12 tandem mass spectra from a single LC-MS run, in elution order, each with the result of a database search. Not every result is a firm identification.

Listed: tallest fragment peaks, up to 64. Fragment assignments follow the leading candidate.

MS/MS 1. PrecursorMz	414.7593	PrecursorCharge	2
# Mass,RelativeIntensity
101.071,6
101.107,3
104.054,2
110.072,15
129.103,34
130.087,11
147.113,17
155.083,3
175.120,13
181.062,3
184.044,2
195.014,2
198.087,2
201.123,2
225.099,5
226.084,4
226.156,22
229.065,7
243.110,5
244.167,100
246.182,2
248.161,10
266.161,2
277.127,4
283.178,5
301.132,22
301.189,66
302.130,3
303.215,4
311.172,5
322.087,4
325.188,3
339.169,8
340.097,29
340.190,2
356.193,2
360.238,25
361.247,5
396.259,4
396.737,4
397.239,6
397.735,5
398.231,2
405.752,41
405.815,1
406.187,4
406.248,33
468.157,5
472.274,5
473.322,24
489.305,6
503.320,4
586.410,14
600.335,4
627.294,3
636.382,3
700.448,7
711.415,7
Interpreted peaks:
| m/z | ion |
|---|---|
| 175.12 | y1 |
| 303.22 | y2 |
| 360.24 | y3 |
| 473.32 | y4 |
| 586.41 | y5 |
| 700.45 | y6 |
| 243.11 | b2 |
| 356.19 | b3 |
| 225.10 | b2-H2O |
| 226.08 | b2-NH3 |
| 339.17 | b3-NH3 |
| 636.38 | b6-H2O |
| 101.07 | a1 |
| 405.75 | precursor-H2O 2+ |
| 406.25 | precursor-NH3 2+ |
| 101.11 | immonium K |
Top hit: QNLLGKR
Confidence: leaning, 65%
Could also be: QNIIRGK [doubtful, 25%]
The fragments do not clearly separate these candidates.

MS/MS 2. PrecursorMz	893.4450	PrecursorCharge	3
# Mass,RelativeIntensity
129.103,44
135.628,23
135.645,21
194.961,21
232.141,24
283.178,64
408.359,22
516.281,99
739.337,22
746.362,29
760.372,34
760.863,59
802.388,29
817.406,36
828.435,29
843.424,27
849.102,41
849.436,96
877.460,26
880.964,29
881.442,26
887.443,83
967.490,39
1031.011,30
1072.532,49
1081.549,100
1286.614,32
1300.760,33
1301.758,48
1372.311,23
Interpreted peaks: no assignments
Top hit: no reliable match

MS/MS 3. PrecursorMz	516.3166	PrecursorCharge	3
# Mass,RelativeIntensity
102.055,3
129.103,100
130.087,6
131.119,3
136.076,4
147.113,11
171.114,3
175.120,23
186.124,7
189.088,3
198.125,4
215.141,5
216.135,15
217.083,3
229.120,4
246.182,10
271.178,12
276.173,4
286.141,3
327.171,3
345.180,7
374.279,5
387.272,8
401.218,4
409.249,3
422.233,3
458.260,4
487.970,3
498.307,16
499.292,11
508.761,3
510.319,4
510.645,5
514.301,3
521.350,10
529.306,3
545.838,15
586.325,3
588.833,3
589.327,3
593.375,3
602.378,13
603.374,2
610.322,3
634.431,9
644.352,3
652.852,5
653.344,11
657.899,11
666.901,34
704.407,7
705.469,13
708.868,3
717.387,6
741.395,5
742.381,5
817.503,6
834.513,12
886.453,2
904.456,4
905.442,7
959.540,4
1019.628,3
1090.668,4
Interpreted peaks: no assignments
Top hit: unassigned
A peptide near this m/z would explain some peaks: SKELAGKEALFKVK (3+), giving y1 147.11, b2 216.14, y2 246.18, y3 374.28, b4 458.26, y5 634.43, y6 705.47, y7 834.51, y9 1019.63, y10 1090.67

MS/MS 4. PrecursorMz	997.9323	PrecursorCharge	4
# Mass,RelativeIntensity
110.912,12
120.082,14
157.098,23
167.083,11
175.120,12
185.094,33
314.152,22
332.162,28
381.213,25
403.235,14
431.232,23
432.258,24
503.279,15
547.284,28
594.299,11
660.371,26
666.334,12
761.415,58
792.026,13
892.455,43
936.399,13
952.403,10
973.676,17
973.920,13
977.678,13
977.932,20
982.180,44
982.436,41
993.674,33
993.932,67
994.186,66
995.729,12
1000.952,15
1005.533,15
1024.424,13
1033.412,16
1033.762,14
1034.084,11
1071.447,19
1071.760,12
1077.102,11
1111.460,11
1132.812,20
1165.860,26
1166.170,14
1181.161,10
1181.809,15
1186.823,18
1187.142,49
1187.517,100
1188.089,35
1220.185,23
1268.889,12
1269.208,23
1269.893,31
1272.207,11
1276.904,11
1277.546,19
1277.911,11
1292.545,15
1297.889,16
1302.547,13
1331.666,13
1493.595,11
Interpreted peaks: no assignments
Top hit: not identified

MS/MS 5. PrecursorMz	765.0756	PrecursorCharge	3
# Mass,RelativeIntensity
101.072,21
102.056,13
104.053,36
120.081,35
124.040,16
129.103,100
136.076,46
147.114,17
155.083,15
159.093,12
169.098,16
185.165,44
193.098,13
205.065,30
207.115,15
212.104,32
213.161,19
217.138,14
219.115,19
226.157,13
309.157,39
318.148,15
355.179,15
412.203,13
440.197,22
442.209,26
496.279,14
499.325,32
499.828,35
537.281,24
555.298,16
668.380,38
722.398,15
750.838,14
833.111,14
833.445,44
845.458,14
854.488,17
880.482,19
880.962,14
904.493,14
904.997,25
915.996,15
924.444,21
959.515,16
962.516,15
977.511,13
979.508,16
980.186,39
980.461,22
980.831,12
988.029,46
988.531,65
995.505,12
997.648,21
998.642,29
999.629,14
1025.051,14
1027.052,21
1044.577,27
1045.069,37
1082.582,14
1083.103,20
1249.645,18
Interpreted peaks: no assignments
Top hit: none found

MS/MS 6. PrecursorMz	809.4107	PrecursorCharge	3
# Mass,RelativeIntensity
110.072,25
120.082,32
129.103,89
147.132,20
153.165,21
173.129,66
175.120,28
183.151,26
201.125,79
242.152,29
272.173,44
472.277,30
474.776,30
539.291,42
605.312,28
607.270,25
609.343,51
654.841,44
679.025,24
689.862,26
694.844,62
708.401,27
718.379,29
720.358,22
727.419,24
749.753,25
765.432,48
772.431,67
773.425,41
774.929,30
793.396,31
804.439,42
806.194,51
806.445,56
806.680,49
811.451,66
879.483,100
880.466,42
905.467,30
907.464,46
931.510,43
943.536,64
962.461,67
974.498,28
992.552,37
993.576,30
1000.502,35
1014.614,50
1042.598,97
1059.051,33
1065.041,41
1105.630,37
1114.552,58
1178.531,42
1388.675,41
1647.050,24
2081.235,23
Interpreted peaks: no assignments
Top hit: no peptide assigned

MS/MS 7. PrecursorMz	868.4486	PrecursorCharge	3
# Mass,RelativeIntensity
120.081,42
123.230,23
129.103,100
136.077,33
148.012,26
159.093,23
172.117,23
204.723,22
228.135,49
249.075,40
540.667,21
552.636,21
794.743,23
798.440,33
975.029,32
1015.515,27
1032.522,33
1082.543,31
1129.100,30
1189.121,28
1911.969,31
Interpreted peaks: no assignments
Top hit: unassigned

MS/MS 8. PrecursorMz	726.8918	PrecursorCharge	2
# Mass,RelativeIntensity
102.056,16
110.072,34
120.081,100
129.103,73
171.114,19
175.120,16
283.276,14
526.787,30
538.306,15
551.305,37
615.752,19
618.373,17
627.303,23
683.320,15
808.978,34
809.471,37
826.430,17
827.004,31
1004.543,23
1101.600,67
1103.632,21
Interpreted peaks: no assignments
Top hit: unidentified

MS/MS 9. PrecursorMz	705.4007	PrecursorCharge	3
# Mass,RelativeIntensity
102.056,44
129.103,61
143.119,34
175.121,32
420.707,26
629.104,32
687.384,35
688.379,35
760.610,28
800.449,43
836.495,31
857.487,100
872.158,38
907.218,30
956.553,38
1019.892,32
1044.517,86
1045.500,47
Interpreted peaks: no assignments
Top hit: no confident match

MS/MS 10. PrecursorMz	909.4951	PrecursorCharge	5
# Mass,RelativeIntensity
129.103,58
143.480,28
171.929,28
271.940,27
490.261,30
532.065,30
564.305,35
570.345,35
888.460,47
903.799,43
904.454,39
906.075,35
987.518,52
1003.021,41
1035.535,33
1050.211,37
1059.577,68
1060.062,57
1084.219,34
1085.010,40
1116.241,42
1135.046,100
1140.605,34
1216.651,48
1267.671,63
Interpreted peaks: no assignments
Top hit: none found

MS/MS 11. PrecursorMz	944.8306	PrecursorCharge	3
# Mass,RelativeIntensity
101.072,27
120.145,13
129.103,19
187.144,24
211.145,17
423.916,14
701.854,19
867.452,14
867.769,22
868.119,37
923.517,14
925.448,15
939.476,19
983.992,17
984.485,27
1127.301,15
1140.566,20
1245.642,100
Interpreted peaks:
| m/z | ion |
|---|---|
| 983.99 | y17 2+ |
| 1140.57 | y20 2+ |
| 1245.64 | y22 2+ |
| 129.10 | y1-H2O |
| 187.14 | a2 |
| 101.07 | immonium Q |
| 984.49 | y17 2+ isotope |
Top hit: TLQPLAEITGMVTELRNSFQQAEQK
Confidence: tentative, 60%
Could also be: something unlisted [tentative, 40%]

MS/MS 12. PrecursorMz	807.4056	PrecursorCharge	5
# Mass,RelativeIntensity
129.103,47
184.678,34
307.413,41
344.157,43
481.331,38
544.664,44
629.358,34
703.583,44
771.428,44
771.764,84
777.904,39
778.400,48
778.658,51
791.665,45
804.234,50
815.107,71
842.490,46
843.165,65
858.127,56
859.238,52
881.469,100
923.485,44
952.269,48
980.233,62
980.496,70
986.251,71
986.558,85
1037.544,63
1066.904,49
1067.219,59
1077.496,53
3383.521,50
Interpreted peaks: no assignments
Top hit: none found

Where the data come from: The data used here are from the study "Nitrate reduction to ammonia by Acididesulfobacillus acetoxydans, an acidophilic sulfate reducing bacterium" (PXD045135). Source species: Acididesulfobacillus acetoxydans. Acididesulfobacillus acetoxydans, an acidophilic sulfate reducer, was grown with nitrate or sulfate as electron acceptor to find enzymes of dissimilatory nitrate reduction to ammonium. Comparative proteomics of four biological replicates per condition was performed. Sample details: strain: DSM 29876; material: cells; medium: anoxic basal medium with glycerol and yeast extract; time: mid-exponential phase; treatment: sulfate as electron acceptor (20 mM sulfate). The proteins had been digested by trypsin. Acquisition details: instrument Orbitrap Exploris 480, fragmentation HCD.